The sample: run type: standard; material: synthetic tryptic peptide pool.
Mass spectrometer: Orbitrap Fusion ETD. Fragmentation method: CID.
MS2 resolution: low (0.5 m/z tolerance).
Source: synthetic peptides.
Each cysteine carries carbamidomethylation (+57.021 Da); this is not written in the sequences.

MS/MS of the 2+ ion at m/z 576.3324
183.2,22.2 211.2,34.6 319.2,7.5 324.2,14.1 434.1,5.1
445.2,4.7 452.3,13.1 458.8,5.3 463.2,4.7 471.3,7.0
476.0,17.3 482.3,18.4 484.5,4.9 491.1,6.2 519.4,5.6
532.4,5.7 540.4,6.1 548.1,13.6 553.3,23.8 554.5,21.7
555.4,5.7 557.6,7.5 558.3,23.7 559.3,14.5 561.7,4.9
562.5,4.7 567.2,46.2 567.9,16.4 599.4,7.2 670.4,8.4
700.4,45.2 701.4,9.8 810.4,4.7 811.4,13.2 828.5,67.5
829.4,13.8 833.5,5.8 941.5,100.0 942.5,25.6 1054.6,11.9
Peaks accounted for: 319.2 -> y3 +TAK, 482.3 -> y4 +Y, 553.3 -> y5 +A, 700.4 -> y6 +F, 828.5 -> y7 +Q, 941.5 -> y8 +L, 471.3 -> y8^2+, 1054.6 -> y9 +L, 211.2 -> b2 +PL, 324.2 -> b3 +L, 452.3 -> b4 +Q, 599.4 -> b5 +F, 670.4 -> b6 +A, 833.5 -> b7 +Y, 810.4 -> y7-18, 811.4 -> y7-17, 183.2 -> a2, 567.2 -> precursor-18^2+, 701.4 -> y6 isotope, 829.4 -> y7 isotope, 942.5 -> y8 isotope
First choice: PLLQFAYTAK - 99%
Formula: C56H86N12O14
Explained intensity: 74%
Bonds covered: 7 of 9
Specificity: one end was not made by the enzyme